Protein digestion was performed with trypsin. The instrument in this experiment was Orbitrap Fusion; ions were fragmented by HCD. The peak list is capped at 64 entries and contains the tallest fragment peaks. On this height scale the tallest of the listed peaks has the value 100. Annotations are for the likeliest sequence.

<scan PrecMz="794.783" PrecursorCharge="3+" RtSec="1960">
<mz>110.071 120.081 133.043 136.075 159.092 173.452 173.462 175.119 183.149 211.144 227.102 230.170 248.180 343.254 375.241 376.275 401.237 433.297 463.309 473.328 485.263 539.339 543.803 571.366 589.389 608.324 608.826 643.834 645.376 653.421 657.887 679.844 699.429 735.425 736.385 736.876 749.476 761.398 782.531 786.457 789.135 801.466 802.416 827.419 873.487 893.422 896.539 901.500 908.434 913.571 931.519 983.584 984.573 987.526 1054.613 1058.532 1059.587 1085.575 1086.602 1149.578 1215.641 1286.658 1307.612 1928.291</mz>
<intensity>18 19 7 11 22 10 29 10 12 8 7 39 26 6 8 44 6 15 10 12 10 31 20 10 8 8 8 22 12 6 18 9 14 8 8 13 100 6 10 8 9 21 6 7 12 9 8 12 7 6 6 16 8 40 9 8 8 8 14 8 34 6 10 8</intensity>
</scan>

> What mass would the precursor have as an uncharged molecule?
The value is 2381.327 Da, the product of (m/z − 1.00728) and 3.

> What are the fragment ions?
376.275: y1 +K(tmt), 539.339: y2 +Y, 749.476: y4 +PI, 375.241: y4^2, 896.539: y5 +F, 983.584: y6 +S, 1054.613: y7 +A, 343.254: b1 +(tmt)-I, 571.366: b3 +ID, 699.429: b4 +Q, 786.457: b5 +S, 873.487: b6 +S, 987.526: b7 +N, 1086.602: b8 +V, 1215.641: b9 +E, 183.149: int PI-CO, 211.144: int PI, 120.081: F immonium, 136.075: Y immonium, 230.170: whole tag

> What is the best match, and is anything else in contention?
(tmt)-IIDQSSNVEIASFPIYK(tmt) (0.99)

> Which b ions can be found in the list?
b1, b3, b4, b5, b6, b7, b8 and b9.